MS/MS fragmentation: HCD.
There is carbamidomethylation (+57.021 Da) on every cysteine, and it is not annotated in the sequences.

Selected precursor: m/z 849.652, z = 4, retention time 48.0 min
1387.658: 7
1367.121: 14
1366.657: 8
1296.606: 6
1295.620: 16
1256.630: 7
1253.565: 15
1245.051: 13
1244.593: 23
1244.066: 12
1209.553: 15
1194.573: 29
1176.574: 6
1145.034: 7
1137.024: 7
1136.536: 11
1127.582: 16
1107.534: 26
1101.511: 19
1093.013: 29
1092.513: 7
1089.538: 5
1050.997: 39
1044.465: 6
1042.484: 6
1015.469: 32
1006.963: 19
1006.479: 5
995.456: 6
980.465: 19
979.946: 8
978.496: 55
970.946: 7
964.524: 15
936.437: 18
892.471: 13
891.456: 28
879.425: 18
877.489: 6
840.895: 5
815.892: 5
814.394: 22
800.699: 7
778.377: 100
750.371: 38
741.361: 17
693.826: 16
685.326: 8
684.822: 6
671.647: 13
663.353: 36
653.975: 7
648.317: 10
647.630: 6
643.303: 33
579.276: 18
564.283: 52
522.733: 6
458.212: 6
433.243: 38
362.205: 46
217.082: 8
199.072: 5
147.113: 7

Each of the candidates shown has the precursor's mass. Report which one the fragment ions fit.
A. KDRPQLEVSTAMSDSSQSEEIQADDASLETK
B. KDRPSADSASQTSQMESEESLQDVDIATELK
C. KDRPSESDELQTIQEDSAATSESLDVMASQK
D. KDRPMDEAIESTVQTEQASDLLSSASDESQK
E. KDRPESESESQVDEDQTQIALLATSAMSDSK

C, peptide KDRPSESDELQTIQEDSAATSESLDVMASQK.

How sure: confident
Assigned peaks: 147.113 = y1, 199.072 = int. SE-H2O, 217.082 = int. SE, 362.205 = y3, 433.243 = y4, 458.212 = b8(2+), 522.733 = b9(2+), 564.283 = y5, 579.276 = b10(2+), 643.303 = b11(2+), 648.317 = y12(2+), 663.353 = y6, 684.822 = b12-H2O(2+), 685.326 = b12-NH3(2+), 693.826 = b12(2+), 741.361 = b13-H2O(2+), 750.371 = b13(2+), 778.377 = y7, 814.394 = b14(2+), 891.456 = y8, 936.437 = b16(2+), 970.946 = b17-H2O(2+), 978.496 = y9, 979.946 = b17(2+), 1006.479 = b18-H2O(2+), 1006.963 = b18-NH3(2+), 1015.469 = b18(2+), 1042.484 = b19-NH3(2+), 1044.465 = b9, 1050.997 = b19(2+), 1089.538 = y10-H2O, 1092.513 = b20-H2O(2+), 1093.013 = b20-NH3(2+), 1101.511 = b20(2+), 1107.534 = y10, 1136.536 = b21-NH3(2+), 1145.034 = b21(2+), 1176.574 = y22(2+), 1194.573 = y11, 1209.553 = b22(2+), 1244.066 = b23-H2O(2+), 1295.620 = y12, 1366.657 = y13, 1367.121 = b25(2+)